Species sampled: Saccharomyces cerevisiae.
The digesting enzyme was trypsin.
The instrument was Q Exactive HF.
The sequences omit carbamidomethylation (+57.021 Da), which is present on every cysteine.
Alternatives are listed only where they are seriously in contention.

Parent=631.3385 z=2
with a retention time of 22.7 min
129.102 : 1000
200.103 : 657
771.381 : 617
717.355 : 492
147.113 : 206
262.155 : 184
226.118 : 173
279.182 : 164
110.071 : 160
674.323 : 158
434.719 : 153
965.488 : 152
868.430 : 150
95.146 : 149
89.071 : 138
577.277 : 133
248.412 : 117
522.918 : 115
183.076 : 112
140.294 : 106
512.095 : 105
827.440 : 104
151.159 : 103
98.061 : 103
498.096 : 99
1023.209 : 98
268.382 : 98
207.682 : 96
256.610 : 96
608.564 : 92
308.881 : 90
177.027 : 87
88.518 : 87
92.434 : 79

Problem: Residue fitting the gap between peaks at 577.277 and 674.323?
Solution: Between the peaks lies a gap of 97.046, matching proline (P), for which the residue mass is 97.053.

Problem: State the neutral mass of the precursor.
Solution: Mass (neutral) 1260.662 Da, computed as (m/z − 1.00728) × 2.

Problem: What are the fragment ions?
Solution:
147.113: y1 +K
577.277: y5
674.323: y6 +P
771.381: y7 +P
868.430: y8 +P
434.719: y8^2
965.488: y9 +P
129.102: y1-H2O
279.182: b3-H2O

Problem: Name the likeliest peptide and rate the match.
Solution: KPAPPPPGMQNK (confident, 99%)

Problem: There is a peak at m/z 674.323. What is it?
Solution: m/z 674.323 is assigned as y6, that is, the last 6 residues (PGMQNK), charge 1+.